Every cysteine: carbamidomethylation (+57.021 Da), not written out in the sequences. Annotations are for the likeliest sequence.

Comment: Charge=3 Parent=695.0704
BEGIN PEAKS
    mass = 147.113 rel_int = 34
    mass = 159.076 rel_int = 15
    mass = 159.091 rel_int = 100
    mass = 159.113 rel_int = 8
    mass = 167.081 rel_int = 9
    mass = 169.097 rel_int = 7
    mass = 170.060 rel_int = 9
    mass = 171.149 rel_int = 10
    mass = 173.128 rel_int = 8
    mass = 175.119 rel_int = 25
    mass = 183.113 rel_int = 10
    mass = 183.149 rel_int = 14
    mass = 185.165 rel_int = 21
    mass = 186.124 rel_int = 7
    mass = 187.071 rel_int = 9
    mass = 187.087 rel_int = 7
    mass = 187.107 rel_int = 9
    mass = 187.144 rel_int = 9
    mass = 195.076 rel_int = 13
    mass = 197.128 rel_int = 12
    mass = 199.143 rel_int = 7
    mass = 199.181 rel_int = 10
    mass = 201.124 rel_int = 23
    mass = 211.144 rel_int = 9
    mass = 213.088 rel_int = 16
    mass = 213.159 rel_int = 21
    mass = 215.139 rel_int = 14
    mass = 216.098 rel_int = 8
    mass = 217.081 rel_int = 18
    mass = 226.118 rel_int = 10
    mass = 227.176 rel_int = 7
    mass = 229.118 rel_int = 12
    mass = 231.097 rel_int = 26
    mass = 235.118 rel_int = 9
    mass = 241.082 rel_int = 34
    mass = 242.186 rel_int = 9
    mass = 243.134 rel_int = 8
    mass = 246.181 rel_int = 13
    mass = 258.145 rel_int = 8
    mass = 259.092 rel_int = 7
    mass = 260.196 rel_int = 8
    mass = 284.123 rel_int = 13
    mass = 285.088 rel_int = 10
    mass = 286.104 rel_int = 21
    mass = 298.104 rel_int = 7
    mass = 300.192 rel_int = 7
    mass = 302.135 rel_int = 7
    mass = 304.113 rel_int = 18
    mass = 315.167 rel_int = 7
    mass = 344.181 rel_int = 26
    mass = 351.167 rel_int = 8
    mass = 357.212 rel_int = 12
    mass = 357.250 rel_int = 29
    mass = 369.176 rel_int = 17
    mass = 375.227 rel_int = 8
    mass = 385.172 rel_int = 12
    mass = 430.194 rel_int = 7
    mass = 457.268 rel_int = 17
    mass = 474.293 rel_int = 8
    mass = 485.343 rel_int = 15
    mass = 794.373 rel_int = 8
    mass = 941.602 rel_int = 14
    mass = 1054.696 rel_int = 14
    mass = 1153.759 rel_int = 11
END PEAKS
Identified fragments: y1 at 147.113, y2 at 260.196, y3 at 357.250, y4 at 485.343, y8 at 941.602, y9 at 1054.696, y10 at 1153.759, b2 at 259.092, y2-H2O at 242.186, b2-H2O at 241.082, b3-H2O at 298.104, a2 at 231.097, internal GVT at 258.145, internal DSV-H2O at 284.123, internal TDS-H2O at 286.104, internal SVL at 300.192, internal DSV at 302.135, internal TDS at 304.113, internal LTE at 344.181, internal LTEL at 457.268
Match: EEGVTDSVLVLTELLKPLK 70% / EEGVTDSVLVITELLKPLK 20%
Observed mass: 2082.189 Da

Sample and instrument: Cleavage enzyme: trypsin. Peptide fragmentation: HCD.